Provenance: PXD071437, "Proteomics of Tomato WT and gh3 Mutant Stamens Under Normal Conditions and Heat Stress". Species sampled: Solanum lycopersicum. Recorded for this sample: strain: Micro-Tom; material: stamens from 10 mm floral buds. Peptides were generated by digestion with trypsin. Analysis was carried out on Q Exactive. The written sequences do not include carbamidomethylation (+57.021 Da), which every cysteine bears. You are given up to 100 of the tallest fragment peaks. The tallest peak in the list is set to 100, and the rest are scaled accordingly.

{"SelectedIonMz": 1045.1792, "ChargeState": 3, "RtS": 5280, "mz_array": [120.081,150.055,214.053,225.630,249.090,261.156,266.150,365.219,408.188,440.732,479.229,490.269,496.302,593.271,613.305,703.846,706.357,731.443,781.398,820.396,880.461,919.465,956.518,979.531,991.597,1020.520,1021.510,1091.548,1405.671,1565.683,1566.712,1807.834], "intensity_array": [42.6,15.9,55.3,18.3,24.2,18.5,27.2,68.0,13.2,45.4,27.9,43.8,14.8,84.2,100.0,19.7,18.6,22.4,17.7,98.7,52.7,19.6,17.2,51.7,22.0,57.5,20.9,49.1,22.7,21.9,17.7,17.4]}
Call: TM[Oxidation]PPAVPAVVFLSGGQSEEEATVNLNAM[Oxidation]NK
Match confidence: secure, 99%
Modified residues: oxidation on M2 and oxidation on M28
Chemical formula: C134H217N35O47S2
Calculated monoisotopic mass: 3132.5108 Da
Precursor mass error: +1.6 ppm
Matched intensity: 72%
Backbone bonds with an ion: 16 of 29
Stretches of unproven order: T1-M2, P3-V6, P7-A8, F11-S13, G14-Q16, S17-E20, N29-K30
Ion assignments:
m/z 120.081: imm(F)
m/z 249.090: b2
m/z 261.156: y2
m/z 266.150: internal-PPA
m/z 365.219: internal-PPAV
m/z 408.188: y3
m/z 479.229: y4
m/z 593.271: y5
m/z 613.305: b6
m/z 706.357: y6
m/z 781.398: b8
m/z 820.396: y7
m/z 880.461: b9
m/z 919.465: y8
m/z 956.518: y9-CH4SO
m/z 979.531: b10
m/z 1020.520: y9
m/z 1091.548: y10
m/z 1565.683: y14
m/z 1807.834: y17